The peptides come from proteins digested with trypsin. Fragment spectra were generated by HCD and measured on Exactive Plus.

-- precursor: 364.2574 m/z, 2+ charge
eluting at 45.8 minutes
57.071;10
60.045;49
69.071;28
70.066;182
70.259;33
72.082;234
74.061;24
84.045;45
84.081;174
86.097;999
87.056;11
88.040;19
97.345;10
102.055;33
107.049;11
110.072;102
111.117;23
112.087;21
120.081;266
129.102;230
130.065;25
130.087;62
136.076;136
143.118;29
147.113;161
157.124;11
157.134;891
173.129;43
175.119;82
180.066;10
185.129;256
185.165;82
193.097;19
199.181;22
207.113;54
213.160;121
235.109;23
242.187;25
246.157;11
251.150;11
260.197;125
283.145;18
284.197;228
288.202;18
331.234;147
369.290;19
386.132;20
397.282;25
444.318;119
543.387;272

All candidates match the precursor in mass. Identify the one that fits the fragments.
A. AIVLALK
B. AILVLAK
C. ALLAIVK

A = AIVLALK. Matched b and y fragment ions: 8 for A, 5 for B and 3 for C.

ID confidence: almost certain
Peaks accounted for: 147.113 [y1], 260.197 [y2], 331.234 [y3], 444.318 [y4], 543.387 [y5], 185.129 [b2], 284.197 [b3], 397.282 [b4], 129.102 [y1-H2O], 130.087 [y1-NH3], 242.187 [y2-H2O], 157.134 [a2], 185.165 [internal IV-CO], 213.160 [internal IV], 72.082 [imm. V], 84.081 [imm. K-NH3], 86.097 [imm. L/I]